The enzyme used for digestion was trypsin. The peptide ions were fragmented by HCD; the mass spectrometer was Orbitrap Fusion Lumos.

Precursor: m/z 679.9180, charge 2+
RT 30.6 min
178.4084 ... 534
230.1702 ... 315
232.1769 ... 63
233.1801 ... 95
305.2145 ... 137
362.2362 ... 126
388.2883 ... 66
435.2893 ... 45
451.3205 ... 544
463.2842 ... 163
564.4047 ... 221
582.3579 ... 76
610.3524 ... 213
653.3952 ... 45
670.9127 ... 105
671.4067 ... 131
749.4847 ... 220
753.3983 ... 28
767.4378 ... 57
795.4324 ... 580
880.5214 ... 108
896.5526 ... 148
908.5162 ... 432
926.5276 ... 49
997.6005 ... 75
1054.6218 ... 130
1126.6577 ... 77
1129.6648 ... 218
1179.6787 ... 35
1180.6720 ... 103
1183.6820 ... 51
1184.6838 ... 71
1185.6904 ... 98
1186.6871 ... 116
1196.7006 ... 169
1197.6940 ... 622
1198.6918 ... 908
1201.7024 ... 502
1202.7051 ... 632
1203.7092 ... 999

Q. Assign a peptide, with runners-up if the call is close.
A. {"[TMTpro]-GTFANIK[TMTpro]": "95%"}

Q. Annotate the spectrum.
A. 795.4324 -> b5, 451.3205 -> y1, 908.5162 -> b6, 564.4047 -> y2, 749.4847 -> y4, 610.3524 -> b3, 463.2842 -> b2, 896.5526 -> y5, 305.2145 -> whole tag, 671.4067 -> prec-NH3²⁺, 362.2362 -> b1, 880.5214 -> a6, 670.9127 -> prec-H2O²⁺, 582.3579 -> a3, 997.6005 -> y6, 767.4378 -> a5, 435.2893 -> a2

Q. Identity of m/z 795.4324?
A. It is b5 at m/z 795.4324: the first 5 residues (GTFAN), charge 1+.

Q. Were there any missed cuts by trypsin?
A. Missed cleavages: none.

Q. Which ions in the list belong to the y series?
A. y1, y2, y4, y5 and y6.